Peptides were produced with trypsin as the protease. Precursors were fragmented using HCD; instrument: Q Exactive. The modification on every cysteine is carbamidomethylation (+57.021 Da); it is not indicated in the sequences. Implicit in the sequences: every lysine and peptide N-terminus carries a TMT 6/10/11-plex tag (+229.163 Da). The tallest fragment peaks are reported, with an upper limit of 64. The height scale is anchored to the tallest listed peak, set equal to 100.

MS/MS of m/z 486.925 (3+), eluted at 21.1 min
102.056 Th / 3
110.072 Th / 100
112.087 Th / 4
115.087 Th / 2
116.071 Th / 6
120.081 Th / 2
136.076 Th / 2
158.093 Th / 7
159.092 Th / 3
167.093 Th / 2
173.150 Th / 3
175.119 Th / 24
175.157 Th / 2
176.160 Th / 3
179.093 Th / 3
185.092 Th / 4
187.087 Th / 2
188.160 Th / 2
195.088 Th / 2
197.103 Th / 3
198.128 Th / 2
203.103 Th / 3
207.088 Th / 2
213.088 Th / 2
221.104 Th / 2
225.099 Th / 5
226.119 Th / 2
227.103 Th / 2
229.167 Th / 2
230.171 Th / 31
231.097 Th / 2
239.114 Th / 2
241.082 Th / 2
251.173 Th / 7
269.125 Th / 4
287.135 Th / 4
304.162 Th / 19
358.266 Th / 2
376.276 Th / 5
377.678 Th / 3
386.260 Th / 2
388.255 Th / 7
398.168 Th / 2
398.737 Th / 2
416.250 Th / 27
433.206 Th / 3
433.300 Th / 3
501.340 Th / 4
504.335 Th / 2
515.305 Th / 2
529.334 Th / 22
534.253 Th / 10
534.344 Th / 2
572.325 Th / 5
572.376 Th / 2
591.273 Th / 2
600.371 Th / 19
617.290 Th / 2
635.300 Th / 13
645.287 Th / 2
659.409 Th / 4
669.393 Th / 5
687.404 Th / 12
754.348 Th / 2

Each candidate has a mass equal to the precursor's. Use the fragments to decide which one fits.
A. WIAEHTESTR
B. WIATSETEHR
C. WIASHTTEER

The answer is C. Looking at matched b and y ions, we get 4 for A, 4 for B and 9 for C.

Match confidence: 90%
Interpreted peaks: 175.12 -> y1, 304.16 -> y2, 433.21 -> y3, 534.25 -> y4, 635.30 -> y5, 416.25 -> b1, 529.33 -> b2, 600.37 -> b3, 687.40 -> b4, 158.09 -> y1-NH3, 287.14 -> y2-NH3, 617.29 -> y5-H2O, 754.35 -> y6-H2O, 377.68 -> y6-H2O++, 669.39 -> b4-H2O, 388.26 -> a1, 501.34 -> a2, 572.38 -> a3, 659.41 -> a4, 185.09 -> internal TT-H2O, 197.10 -> internal SH-CO, 203.10 -> internal TT, 207.09 -> internal SH-H2O, 213.09 -> internal TE-H2O, 221.10 -> internal HT-H2O, 225.10 -> internal SH, 231.10 -> internal TE, 239.11 -> internal HT, 102.06 -> E immonium, 110.07 -> H immonium, 112.09 -> R-NH3 immonium, 159.09 -> W immonium, 230.17 -> cleaved tag